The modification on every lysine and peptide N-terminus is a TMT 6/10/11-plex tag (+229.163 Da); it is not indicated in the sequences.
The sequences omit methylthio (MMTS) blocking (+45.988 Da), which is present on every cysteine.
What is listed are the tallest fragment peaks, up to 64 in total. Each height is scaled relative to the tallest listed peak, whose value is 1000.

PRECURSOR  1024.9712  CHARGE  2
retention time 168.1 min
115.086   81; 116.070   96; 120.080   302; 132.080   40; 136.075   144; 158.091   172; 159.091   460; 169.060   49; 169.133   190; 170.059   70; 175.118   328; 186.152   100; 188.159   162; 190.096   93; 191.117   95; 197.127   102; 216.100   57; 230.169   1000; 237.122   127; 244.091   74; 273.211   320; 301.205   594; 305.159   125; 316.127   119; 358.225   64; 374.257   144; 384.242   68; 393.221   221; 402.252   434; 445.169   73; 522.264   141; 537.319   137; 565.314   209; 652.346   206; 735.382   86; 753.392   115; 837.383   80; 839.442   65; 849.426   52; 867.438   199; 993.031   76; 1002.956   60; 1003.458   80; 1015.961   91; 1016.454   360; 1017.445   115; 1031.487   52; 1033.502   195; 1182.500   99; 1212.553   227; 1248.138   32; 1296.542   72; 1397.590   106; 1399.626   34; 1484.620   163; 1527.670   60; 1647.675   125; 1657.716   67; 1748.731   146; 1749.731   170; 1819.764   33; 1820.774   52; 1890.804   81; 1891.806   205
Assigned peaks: 120.080 [F immonium] | 136.075 [Y immonium] | 158.091 [y1-NH3] | 159.091 [W immonium] | 169.133 [PV-CO internal] | 175.118 [y1] | 197.127 [PV internal] | 230.169 [cleaved tag] | 273.211 [a1] | 301.205 [b1] | 305.159 [y2-NH3] | 316.127 [WE internal] | 374.257 [a2] | 384.242 [b2-H2O] | 393.221 [y3] | 402.252 [b2] | 445.169 [WEE internal] | 522.264 [y4] | 537.319 [a3] | 565.314 [b3] | 652.346 [b4] | 735.382 [b5-H2O] | 753.392 [b5] | 837.383 [y6] | 839.442 [a6] | 849.426 [b6-H2O] | 867.438 [b6] | 1015.961 [parent-H2O++] | 1016.454 [parent-NH3++] | 1033.502 [y8] | 1182.500 [y9] | 1212.553 [b9] | 1296.542 [y10] | 1397.590 [y11] | 1484.620 [y12] | 1527.670 [b11] | 1647.675 [y13] | 1748.731 [y14] | 1749.731 [y14 13C]
Call: ATYSTNCPVWEEAFR
Chance of being right: 99%
PTMs: only the fixed ones
Explained intensity: 80%
Backbone bonds with an ion: 11 of 14
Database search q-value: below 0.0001
Source protein: Extended synaptotagmin-1 (Esyt1, Q9Z1X1)
Taxon: Rattus norvegicus
Precursor neutral mass: 2047.928 Da

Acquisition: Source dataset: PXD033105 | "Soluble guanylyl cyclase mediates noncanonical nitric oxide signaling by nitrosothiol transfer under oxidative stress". The study covers Mus musculus and Rattus norvegicus. enzyme=trypsin. Data acquired on Q Exactive HF.